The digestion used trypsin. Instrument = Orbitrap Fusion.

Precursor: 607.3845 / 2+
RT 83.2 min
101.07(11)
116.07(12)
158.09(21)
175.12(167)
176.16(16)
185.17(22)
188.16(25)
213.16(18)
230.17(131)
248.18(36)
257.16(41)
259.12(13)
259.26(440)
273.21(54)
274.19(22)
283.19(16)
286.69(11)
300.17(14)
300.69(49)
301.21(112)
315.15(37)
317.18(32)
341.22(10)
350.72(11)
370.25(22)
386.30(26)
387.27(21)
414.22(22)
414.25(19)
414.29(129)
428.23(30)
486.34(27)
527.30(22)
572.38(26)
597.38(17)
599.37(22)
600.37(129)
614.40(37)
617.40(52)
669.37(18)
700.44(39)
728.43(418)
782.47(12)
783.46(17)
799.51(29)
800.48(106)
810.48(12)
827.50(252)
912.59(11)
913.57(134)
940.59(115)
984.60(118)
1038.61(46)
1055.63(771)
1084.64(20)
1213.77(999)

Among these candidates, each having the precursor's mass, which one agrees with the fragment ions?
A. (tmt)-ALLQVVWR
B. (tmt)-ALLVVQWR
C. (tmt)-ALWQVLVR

Answer: C
Matches among the b and y ions: 5 for A, 5 for B and 13 for C.

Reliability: 99%
Identified fragments:
y1 +R	175.12
y2 +V	274.19
y3 +L	387.27
y4 +V	486.34
y5 +Q	614.40
y6 +W	800.48
y7 +L	913.57
b1 +(tmt)-A	301.21
b2 +L	414.29
b3 +W	600.37
b4 +Q	728.43
b5 +V	827.50
b6 +L	940.59
y1-NH3	158.09
y2-NH3	257.16
y3-NH3	370.25
y5-NH3	597.38
y6-NH3	783.46
b5-NH3	810.48
a1	273.21
a2	386.30
a3	572.38
a4	700.44
a5	799.51
a6	912.59
p	1213.77
internal QVL	341.22
internal WQV	414.22
internal LWQ	428.23
internal LWQV	527.30
imm. Q	101.07
whole tag	230.17